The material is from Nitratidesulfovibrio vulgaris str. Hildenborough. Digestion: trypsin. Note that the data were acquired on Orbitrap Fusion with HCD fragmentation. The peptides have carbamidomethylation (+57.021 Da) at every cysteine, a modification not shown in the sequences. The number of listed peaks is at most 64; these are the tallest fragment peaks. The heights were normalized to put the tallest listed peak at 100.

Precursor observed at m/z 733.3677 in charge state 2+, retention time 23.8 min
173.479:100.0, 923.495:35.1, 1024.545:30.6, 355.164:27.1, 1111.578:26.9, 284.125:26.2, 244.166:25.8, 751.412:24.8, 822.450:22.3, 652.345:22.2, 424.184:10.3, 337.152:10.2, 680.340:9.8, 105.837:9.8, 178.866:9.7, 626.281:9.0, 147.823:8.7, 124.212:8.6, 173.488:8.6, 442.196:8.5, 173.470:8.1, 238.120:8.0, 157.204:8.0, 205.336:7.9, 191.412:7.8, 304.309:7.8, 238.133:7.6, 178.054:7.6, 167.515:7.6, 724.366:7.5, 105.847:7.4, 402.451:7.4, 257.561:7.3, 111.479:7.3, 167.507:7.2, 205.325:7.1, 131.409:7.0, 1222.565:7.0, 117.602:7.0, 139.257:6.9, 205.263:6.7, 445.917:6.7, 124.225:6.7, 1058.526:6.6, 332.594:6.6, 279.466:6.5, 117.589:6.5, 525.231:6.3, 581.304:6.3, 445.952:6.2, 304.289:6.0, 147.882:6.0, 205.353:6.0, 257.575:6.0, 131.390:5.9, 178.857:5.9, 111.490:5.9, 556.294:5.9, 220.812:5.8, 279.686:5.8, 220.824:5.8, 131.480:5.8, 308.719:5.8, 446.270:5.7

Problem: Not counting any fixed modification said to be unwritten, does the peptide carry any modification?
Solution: Yes, this peptide carries cyclisation to pyroglutamate on the N-terminus.

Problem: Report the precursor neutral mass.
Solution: With 1.00728 as the proton mass, (m/z − 1.00728) × 2 = 1464.721 Da.

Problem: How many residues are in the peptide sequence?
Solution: Residue count: 15.

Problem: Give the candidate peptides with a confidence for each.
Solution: [Gln->pyro-Glu]-QATASTTAVAHEAPK
Match confidence: near certain, 99%
Lower-ranked matches: n/a

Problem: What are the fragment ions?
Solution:
  244.166 y2
  284.125 b3
  337.152 b4-H2O
  355.164 b4
  424.184 b5-H2O
  442.196 b5
  525.231 b6-H2O
  556.294 y11²⁺
  581.304 y5
  626.281 b7-H2O
  652.345 y6
  724.366 parent-H2O²⁺
  751.412 y7
  822.450 y8
  923.495 y9
  1024.545 y10
  1111.578 y11
  1222.565 b13

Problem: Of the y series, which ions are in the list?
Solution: y2, y5, y6, y7, y8, y9, y10 and y11.